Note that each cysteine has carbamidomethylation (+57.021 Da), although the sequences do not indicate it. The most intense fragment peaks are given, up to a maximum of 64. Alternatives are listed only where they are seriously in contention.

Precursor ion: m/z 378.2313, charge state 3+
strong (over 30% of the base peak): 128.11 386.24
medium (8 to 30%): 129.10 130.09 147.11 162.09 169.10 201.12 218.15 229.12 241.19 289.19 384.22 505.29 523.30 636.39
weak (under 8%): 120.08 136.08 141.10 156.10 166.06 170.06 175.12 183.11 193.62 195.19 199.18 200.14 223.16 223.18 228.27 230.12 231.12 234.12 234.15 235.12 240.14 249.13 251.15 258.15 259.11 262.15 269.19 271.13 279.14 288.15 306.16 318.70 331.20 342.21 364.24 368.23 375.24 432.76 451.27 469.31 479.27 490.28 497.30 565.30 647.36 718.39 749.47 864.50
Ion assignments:
147.11  y1
218.15  y2
289.19  y3
386.24  y4
193.62  y4++
523.30  y5
262.15  y5++
636.39  y6
318.70  y6++
749.47  y7
375.24  y7++
864.50  y8
432.76  y8++
156.10  b1
269.19  b2
384.22  b3
497.30  b4
129.10  y1-H2O
130.09  y1-NH3
200.14  y2-H2O
201.12  y2-NH3
368.23  y4-H2O
128.11  a1
241.19  a2
469.31  a4
141.10  internal PA-CO
169.10  internal PA
223.16  internal IH-CO
229.12  internal LD
235.12  internal HP
240.14  internal PAA
251.15  internal IH
306.16  internal HPA
342.21  internal LDI
364.24  internal IIH
479.27  internal DIIH
Top hit: [Acetyl]-LLDIIHPAAK
Est. probability: 0.90
Not ruled out: none in contention
Formula: C53H89N13O14; Theoretical neutral mass: 1131.6652 Da; Taxon: Bombyx mori; Observed mass: 1131.672 Da

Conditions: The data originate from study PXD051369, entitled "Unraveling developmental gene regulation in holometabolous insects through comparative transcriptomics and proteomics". Origin (species): Bombyx mori. Developmental time course of the silkworm Bombyx mori covering egg, larval, pupal and adult stages, profiled by paired proteomics and 3' RNA-seq from the same whole-animal samples. Five pooled replicates per timepoint were measured by label-free single-shot proteomics to characterise stage-specific protein dynamics and compare them with transcripts and with Drosophila melanogaster. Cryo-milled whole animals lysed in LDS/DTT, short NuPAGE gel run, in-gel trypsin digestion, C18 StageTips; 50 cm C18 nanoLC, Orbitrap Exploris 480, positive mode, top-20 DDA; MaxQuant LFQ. Sample conditions: material: whole animal; time: egg, freshly laid (white); stage: egg. Proteolytic enzyme: trypsin. Fragmentation was carried out by HCD, with Orbitrap Exploris 480 as the instrument.